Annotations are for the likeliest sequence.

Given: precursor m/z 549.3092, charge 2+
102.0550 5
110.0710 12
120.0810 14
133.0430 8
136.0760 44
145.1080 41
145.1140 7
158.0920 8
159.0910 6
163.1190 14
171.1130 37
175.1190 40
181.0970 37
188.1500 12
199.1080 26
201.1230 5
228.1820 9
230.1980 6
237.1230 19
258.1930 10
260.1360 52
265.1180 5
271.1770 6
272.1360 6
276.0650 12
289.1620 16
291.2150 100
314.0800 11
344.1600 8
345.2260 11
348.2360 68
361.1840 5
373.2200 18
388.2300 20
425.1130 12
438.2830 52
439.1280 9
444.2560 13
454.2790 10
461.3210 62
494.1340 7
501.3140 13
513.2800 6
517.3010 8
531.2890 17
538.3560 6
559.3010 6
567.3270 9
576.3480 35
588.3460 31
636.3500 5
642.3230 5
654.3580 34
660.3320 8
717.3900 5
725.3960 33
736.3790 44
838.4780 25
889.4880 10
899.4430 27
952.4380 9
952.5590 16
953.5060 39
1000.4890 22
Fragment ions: 102.0550 = Imm-E; 120.0810 = Imm-F; 145.1080 = tag ion; 260.1360 = b1; 291.2150 = y1; 345.2260 = a2; 373.2200 = b2; 438.2830 = y2; 444.2560 = b3; 513.2800 = b4-H2O; 531.2890 = b4; 567.3270 = y3; 636.3500 = y4-H2O; 642.3230 = b5-H2O; 654.3580 = y4; 660.3320 = b5; 725.3960 = y5; 838.4780 = y6
First choice: [+144.1021]-DIASEFK[+144.1021]
Reliability: 99%
Alternatives: n/a
Mods: an iTRAQ 4-plex tag on the N-terminus and an iTRAQ 4-plex tag on K7 | Elemental formula: C44[13C]6H80N10[15N]2O15 | Calculated mass: 1096.6008 Da | Error: +2.8 ppm | Intensity explained: 35% | Bonds covered: 6 of 6 | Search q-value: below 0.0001 | Taxon: Mus musculus | Observed mass: 1096.604 Da

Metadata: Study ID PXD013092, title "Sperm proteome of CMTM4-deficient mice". The sample originates from Mus musculus. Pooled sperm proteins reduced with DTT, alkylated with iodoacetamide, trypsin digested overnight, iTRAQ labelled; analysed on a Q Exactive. Conditions of this sample: material: sperm; itraq mix: Cmtm4 knockout and wild type. Enzymatic digestion was performed using trypsin. The data come from Q Exactive.